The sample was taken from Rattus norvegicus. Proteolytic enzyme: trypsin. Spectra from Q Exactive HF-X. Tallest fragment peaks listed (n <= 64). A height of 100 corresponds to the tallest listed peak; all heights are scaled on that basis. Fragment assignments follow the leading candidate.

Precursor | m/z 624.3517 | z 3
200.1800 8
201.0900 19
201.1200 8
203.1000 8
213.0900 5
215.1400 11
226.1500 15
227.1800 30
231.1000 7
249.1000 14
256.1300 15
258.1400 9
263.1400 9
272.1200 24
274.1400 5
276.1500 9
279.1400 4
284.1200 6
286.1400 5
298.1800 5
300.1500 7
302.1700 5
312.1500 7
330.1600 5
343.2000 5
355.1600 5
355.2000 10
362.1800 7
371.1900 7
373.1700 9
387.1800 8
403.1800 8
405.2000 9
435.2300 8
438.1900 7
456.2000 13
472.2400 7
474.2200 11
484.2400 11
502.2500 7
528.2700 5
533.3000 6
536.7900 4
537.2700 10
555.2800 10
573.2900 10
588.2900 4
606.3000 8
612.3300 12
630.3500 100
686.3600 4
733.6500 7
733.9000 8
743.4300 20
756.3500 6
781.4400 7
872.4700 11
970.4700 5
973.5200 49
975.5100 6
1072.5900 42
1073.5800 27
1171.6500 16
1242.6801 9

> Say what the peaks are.
y2 276.1500
y3 405.2000
y3++ 203.1000
y4 533.3000
y5 630.3500
y6 743.4300
y7 872.4700
y8 973.5200
y9 1072.5900
y9++ 536.7900
y10 1171.6500
y11 1242.6801
y12++ 686.3600
y2-H2O 258.1400
y3-H2O 387.1800
y5-H2O 612.3300
b8-H2O 781.4400
internal LT 215.1400
internal TTA-H2O 256.1300
internal TTA 274.1400
internal AEAV 371.1900
internal TAEA 373.1700
internal TTAE 403.1800
internal PKEE 484.2400

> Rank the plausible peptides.
LLTTAEAVVTEIPKEEK
Match confidence: almost certain
Other contenders: none in contention

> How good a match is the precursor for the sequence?
Compared with the calculated m/z (624.3506), the error amounts to +1.8 ppm.